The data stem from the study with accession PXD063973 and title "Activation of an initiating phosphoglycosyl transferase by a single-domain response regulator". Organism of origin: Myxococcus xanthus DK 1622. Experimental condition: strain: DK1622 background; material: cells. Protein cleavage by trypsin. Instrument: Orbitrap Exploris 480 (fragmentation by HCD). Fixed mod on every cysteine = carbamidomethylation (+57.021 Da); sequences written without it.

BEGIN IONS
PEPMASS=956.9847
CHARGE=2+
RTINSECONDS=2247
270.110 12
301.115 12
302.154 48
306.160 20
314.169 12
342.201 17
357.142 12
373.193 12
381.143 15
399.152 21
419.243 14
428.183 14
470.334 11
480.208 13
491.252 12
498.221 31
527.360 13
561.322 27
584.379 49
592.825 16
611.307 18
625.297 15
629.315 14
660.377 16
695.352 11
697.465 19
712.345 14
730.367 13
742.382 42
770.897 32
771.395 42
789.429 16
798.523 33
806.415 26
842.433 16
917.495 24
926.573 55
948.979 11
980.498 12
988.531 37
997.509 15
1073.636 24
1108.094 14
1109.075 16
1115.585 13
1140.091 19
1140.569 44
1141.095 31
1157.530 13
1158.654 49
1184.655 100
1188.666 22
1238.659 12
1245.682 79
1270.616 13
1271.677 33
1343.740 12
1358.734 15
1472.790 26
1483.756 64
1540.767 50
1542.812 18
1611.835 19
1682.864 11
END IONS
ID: MVAAGPDSPVAQEVAALMR, probability 99%
Mods: none
Elemental formula: C81H137N23O26S2
Calculated monoisotopic mass: 1911.9547 Da
Error: +0.1 ppm
Share of listed intensity explained: 43%
Backbone bonds with an ion: 13 of 18
From protein: Hydrolase, alpha/beta fold family (MXAN_3278, Q1D796)
Position in protein: 154-172
Protein's organism: Myxococcus xanthus
Order not fixed by the main ion series: M1-V2, P6-D7, P9-V10, M18-R19
Peak assignments: 1184.655: y11, 1483.756: y14, 1540.767: y15, 302.154: b3, 771.395: y15++ isotope, 742.382: y14++, 988.531: y9, 1271.677: y12, 770.897: y15++, 561.322: y5, 806.415: y16++, 917.495: y8, 306.160: y2, 1611.835: y16, 592.825: y11++, 660.377: y6, 789.429: y7, 419.243: y3, 373.193: b4, 270.110: int GPD, 357.142: int GPDS, 1682.864: y17
Probable co-eluting peptide: EEGTVITGQNQLQNLGDFGATLGGPILK [z=3] - 470.334: y4, 527.360: y5, 584.379: y6, 629.315: b6, 697.465: y7, 730.367: b7, 926.573: y10, 1073.636: y11, 1188.666: y12, 1245.682: y13